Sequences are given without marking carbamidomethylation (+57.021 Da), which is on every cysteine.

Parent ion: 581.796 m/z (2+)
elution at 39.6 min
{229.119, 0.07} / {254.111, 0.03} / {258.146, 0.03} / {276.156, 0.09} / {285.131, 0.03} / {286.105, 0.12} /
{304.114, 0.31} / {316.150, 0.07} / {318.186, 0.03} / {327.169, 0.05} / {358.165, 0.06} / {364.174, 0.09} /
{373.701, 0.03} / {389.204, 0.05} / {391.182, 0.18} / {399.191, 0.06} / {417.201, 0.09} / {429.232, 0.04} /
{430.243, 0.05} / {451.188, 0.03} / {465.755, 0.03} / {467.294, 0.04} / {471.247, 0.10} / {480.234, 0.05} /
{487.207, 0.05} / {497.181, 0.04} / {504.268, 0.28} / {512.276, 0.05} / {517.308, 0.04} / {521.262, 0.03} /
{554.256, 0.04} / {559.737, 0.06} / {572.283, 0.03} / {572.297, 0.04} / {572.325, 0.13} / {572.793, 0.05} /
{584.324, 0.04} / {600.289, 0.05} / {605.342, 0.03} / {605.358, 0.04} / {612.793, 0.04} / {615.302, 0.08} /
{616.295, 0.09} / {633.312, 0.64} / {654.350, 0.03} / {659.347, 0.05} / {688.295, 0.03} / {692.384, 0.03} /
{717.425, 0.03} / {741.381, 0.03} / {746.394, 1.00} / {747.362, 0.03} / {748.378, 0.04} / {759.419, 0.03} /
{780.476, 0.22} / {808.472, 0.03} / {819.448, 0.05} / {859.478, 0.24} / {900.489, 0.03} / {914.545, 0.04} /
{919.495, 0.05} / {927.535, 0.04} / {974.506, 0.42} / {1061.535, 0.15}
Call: TSDIIEIDEK (confidence 0.99)
Modifications: none
Matched intensity: 70%
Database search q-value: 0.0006
Order not fixed by the main ion series: E9-K10
Matched peaks: 229.119 [internal DI] | 258.146 [y_2-H2O] | 276.156 [y_2] | 286.105 [b_3-H2O] | 304.114 [b_3] | 316.150 [internal SDI] | 358.165 [internal EID] | 373.701 [y_6++] | 389.204 [a_4] | 391.182 [y_3] | 399.191 [b_4-H2O] | 417.201 [b_4] | 429.232 [internal SDII] | 430.243 [y_7++] | 471.247 [internal DIIE] | 487.207 [internal EIDE] | 504.268 [y_4] | 512.276 [b_5-H2O] | 572.793 [p-H2O++] | 615.302 [y_5-H2O] | 633.312 [y_5] | 746.394 [y_6] | 859.478 [y_7] | 974.506 [y_8] | 1061.535 [y_9]

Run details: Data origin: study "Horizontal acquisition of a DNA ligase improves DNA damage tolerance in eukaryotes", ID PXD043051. Sample: Adineta vaga. Recorded for this sample: material: whole animal soluble protein extract. Digestion of the proteins employed trypsin. The mass spectrometer used for acquisition was timsTOF Pro.